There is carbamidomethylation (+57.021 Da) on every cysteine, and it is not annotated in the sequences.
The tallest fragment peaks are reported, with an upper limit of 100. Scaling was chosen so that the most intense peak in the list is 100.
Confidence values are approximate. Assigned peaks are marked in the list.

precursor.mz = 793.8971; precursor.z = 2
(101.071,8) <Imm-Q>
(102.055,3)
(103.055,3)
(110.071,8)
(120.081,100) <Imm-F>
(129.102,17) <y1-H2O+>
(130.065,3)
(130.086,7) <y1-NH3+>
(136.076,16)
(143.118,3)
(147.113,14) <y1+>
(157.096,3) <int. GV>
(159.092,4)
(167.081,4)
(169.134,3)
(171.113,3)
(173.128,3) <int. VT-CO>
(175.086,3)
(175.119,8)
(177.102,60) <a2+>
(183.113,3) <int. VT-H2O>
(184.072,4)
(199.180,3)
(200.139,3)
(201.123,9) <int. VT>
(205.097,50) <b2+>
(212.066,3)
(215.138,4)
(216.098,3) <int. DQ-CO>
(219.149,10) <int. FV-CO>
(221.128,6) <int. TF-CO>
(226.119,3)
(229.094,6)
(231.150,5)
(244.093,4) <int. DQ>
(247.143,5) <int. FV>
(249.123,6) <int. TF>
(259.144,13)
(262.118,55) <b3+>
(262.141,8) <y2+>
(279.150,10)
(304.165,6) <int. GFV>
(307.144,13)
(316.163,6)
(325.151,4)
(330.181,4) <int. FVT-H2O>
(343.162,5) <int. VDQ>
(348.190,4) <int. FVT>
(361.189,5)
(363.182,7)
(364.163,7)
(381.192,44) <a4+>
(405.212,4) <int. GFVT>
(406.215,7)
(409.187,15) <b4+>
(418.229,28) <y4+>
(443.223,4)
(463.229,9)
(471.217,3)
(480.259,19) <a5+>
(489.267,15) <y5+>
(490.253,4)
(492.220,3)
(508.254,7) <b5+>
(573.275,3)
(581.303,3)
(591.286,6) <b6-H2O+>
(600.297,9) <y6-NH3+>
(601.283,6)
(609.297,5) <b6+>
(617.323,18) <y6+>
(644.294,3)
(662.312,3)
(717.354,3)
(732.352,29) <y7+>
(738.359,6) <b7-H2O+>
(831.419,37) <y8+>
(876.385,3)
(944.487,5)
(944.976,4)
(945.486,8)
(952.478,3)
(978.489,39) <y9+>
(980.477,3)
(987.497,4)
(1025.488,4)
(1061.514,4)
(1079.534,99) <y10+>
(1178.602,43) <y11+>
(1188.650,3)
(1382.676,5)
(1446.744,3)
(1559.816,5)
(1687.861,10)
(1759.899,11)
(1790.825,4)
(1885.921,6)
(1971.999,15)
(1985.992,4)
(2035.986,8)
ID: GFGFVTFVDQAGVDK
Estimated confidence: 99%
Mods: none; Elemental formula: C74H107N17O22; Intensity explained: 72%; Backbone bonds with an ion: 12 of 14; Species: Danio rerio

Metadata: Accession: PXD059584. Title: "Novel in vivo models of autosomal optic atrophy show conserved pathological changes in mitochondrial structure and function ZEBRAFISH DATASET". The sample under study is from Danio rerio. Conditions of this sample: material: larval heads. Proteolysis: trypsin. The mass spectrometer used for acquisition was Q Exactive. Where isotope peaks gave a fragment's charge, it was converted to its singly charged m/z.